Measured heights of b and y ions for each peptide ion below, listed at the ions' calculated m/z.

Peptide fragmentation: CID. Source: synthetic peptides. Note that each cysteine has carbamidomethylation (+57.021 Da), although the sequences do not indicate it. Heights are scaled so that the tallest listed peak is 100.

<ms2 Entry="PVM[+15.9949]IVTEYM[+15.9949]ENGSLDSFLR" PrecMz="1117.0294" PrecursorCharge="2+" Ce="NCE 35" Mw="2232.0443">
<mz>344.16 435.27 457.25 504.76 522.30 556.32 637.33 657.36 750.41 786.41 788.85 837.45 839.37 888.91 894.47 949.47 1008.51 1018.97 1068.50 1096.51 1137.55 1225.55 1284.59 1339.59 1396.61 1447.65 1483.64 1576.69 1596.73 1677.74 1711.76 1776.81 1798.79 1889.89 1945.86</mz>
<ab>19 8 25 2 41 44 34 14 27 23 2 31 4 2 53 23 40 9 5 23 43 21 56 19 12 93 8 38 9 100 17 19 4 10 3</ab>
<annotation>"b3" "y3" "b4" "y9^2+" "y4" "b5" "y5" "b6" "y6" "b7" "y13^2+" "y7" "y14^2+" "y15^2+" "y8" "b8" "y9" "y17^2+" "y18^2+" "b9" "y10" "b10" "y11" "b11" "b12" "y12" "b13" "y13" "b14" "y14" "b15" "y15" "b16" "y16" "b17"</annotation>
</ms2>

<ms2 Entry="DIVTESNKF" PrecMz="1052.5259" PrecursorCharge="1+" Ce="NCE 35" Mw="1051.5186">
<mz>294.18 328.19 408.22 429.23 495.26 558.28 624.30 645.31 725.35 759.35 824.41 887.45 937.50</mz>
<ab>1 12 16 13 55 19 37 27 100 14 55 21 71</ab>
<annotation>"y2" "b3" "y3" "b4" "y4" "b5" "y5" "b6" "y6" "b7" "y7" "b8" "y8"</annotation>
</ms2>

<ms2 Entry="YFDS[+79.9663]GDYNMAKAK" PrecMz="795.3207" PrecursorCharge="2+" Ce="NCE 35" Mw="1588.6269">
<mz>311.14 331.69 346.24 413.22 417.28 426.17 470.73 499.24 548.32 582.74 593.16 640.25 650.19 662.37 686.75 713.79 722.27 765.21 825.43 928.28 940.46 997.48 1042.32 1164.48 1173.36 1244.40 1279.50 1372.49 1426.57 1443.53</mz>
<ab>31 4 16 2 33 26 4 2 30 45 7 24 4 48 5 27 17 67 100 5 15 67 5 26 9 6 13 18 6 7</ab>
<annotation>"b2" "y6^2+" "y3" "y7^2+" "y4" "b3" "y8^2+" "y9^2+" "y5" "y10^2+" "b4" "y11^2+" "b5" "y6" "b11^2+" "y12^2+" "b12^2+" "b6" "y7" "b7" "y8" "y9" "b8" "y10" "b9" "b10" "y11" "b11" "y12" "b12"</annotation>
</ms2>

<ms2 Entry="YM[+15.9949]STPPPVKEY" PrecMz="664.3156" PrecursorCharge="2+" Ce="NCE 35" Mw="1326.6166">
<mz>311.11 366.70 398.14 415.23 439.22 499.19 509.26 538.29 573.78 582.78 596.24 635.34 693.29 732.39 829.45 889.41 930.49 1017.51 1146.55 1164.56</mz>
<ab>20 1 4 2 20 16 5 2 32 31 1 10 3 9 100 18 8 45 4 1</ab>
<annotation>"b2" "y6^2+" "b3" "y7^2+" "y3" "b4" "b9^2+" "y4" "b10^2+" "y10^2+" "b5" "y5" "b6" "y6" "y7" "b8" "y8" "b9" "b10" "y10"</annotation>
</ms2>

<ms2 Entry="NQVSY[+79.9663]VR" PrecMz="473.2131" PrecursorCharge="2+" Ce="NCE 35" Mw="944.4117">
<mz>175.12 243.11 274.19 302.63 342.18 352.16 416.19 429.21 517.22 604.25 672.24 703.32 771.31 831.38</mz>
<ab>8 52 7 3 38 3 29 14 11 73 2 100 3 3</ab>
<annotation>"y1" "b2" "y2" "y4^2+" "b3" "y5^2+" "y6^2+" "b4" "y3" "y4" "b5" "y5" "b6" "y6"</annotation>
</ms2>

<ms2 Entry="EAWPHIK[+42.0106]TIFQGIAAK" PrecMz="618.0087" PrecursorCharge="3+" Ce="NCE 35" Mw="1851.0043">
<mz>201.09 218.15 289.19 294.18 367.71 387.17 402.27 424.26 452.74 459.29 474.78 503.26 559.83 587.35 633.34 684.90 697.37 733.43 734.42 782.42 817.94 826.47 847.50 853.46 861.99 948.55</mz>
<ab>1 3 6 2 19 2 4 10 1 28 6 2 5 30 2 7 2 76 100 1 3 18 11 3 2 21</ab>
<annotation>"b2" "y2" "y3" "y6^2+" "y7^2+" "b3" "y4" "y8^2+" "b7^2+" "y5" "y9^2+" "b8^2+" "y10^2+" "y6" "b10^2+" "y12^2+" "b11^2+" "y13^2+" "y7" "b13^2+" "b14^2+" "y14^2+" "y8" "b15^2+" "y15^2+" "y9"</annotation>
</ms2>

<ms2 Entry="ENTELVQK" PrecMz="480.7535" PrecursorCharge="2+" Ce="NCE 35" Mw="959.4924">
<mz>147.11 244.09 275.17 308.69 345.14 359.21 374.24 487.32 616.37 686.34 717.41 814.39</mz>
<ab>20 10 77 5 2 18 83 100 35 5 32 5</ab>
<annotation>"y1" "b2" "y2" "y5^2+" "b3" "y6^2+" "y3" "y4" "y5" "b6" "y6" "b7"</annotation>
</ms2>

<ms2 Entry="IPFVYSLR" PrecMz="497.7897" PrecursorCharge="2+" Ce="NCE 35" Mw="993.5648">
<mz>211.14 358.21 375.24 392.72 441.25 457.28 538.30 637.37 784.44 881.49</mz>
<ab>4 3 3 4 100 4 22 14 23 8</ab>
<annotation>"b2" "b3" "y3" "y6^2+" "y7^2+" "b4" "y4" "y5" "y6" "y7"</annotation>
</ms2>

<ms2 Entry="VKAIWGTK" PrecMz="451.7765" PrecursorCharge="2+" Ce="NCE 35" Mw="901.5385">
<mz>228.17 299.21 305.18 402.24 412.29 491.26 598.37 604.35 675.38 756.44 803.48</mz>
<ab>15 3 3 23 2 8 2 11 100 2 3</ab>
<annotation>"b2" "b3" "y3" "y7^2+" "b4" "y4" "b5" "y5" "y6" "b7" "y7"</annotation>
</ms2>

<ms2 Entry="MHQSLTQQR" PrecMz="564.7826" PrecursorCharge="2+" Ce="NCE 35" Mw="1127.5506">
<mz>175.12 266.65 269.11 303.18 397.17 413.70 431.24 484.20 499.26 532.28 597.28 645.37 698.33 732.40 826.39 860.46 954.45 997.52</mz>
<ab>1 2 69 4 24 1 9 4 34 27 8 12 3 59 3 100 2 3</ab>
<annotation>"y1" "y4^2+" "b2" "y2" "b3" "b7^2+" "y3" "b4" "y8^2+" "y4" "b5" "y5" "b6" "y6" "b7" "y7" "b8" "y8"</annotation>
</ms2>

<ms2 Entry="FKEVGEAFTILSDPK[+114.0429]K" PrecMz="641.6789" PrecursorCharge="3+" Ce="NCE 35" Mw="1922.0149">
<mz>243.66 276.17 344.68 389.25 401.23 405.21 454.73 457.77 486.30 504.28 505.25 508.29 561.30 561.80 581.83 601.33 617.35 618.34 661.85 688.36 690.35 710.38 719.37 759.91 761.38 767.89 801.45 824.43 888.96 908.45 914.53 1009.50 1015.58 1122.58 1162.65 1235.67 1437.73</mz>
<ab>2 8 3 2 8 4 2 6 64 7 9 4 2 16 3 32 3 16 6 100 12 19 43 7 8 2 62 31 10 8 9 13 4 15 1 1 1</ab>
<annotation>"y3^2+" "b2" "y5^2+" "y2" "y6^2+" "b3" "b8^2+" "y7^2+" "y3" "b4" "b9^2+" "y8^2+" "b5" "b10^2+" "y9^2+" "y4" "y10^2+" "b11^2+" "b12^2+" "y5" "b6" "y12^2+" "b13^2+" "y13^2+" "b7" "b14^2+" "y6" "y14^2+" "b15^2+" "b8" "y7" "b9" "y8" "b10" "y9" "b11" "b13"</annotation>
</ms2>

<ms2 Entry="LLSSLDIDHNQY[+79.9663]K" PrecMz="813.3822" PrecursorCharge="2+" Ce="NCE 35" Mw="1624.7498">
<mz>314.21 390.14 401.24 442.67 499.21 514.32 518.20 554.79 556.72 613.27 618.81 629.35 632.24 656.78 700.30 740.33 742.43 756.84 769.30 857.46 884.33 994.52 997.41 1108.56 1112.44 1225.52 1236.62 1312.56 1399.59 1479.65</mz>
<ab>4 10 4 2 3 4 7 3 6 11 4 21 21 20 100 10 24 15 52 10 43 14 43 11 42 10 11 9 14 14</ab>
<annotation>"b3" "y2" "b4" "y6^2+" "y7^2+" "b5" "y3" "b10^2+" "y8^2+" "y9^2+" "b11^2+" "b6" "y4" "y10^2+" "y11^2+" "b12^2+" "b7" "y12^2+" "y5" "b8" "y6" "b9" "y7" "b10" "y8" "y9" "b11" "y10" "y11" "b12"</annotation>
</ms2>

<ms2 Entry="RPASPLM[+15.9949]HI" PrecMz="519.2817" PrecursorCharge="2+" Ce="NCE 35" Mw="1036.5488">
<mz>254.16 269.16 325.20 385.20 412.23 416.20 441.23 453.73 622.37 626.33 713.37 769.40 784.40 881.45 906.46</mz>
<ab>5 23 2 8 11 8 3 100 13 7 3 49 3 5 5</ab>
<annotation>"b2" "y2" "b3" "b7^2+" "b4" "y3" "y8^2+" "b8^2+" "b6" "y5" "y6" "b7" "y7" "y8" "b8"</annotation>
</ms2>